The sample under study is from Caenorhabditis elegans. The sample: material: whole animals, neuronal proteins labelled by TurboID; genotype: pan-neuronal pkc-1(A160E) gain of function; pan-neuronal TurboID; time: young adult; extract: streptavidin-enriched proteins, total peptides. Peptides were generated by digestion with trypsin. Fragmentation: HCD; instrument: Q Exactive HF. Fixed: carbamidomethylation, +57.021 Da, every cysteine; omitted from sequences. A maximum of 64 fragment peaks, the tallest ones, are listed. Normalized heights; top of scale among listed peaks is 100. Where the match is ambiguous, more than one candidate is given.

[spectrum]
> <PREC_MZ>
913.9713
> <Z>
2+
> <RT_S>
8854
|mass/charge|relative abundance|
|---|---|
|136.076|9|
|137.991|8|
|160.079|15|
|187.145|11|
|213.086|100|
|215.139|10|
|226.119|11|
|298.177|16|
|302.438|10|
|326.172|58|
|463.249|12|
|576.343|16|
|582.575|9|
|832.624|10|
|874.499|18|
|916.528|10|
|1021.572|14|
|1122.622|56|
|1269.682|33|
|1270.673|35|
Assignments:
326.172  internal PDI
1122.622  y11+
1269.682  y12+
874.499  y9+
576.343  y6+
1021.572  y10+
463.249  y5+
Suggested sequence: MTPDIFTFNALLSSAAK (strong, 90%)
Modified residues: none
Molecular formula: C83H131N19O25S
Precursor error: -0.2 ppm
Cleavages seen: 6 of 16
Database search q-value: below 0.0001
Protein match: Small ribosomal subunit protein mS39 (let-630, Q9N584)
Species: Caenorhabditis elegans
Observed mass: 1825.928 Da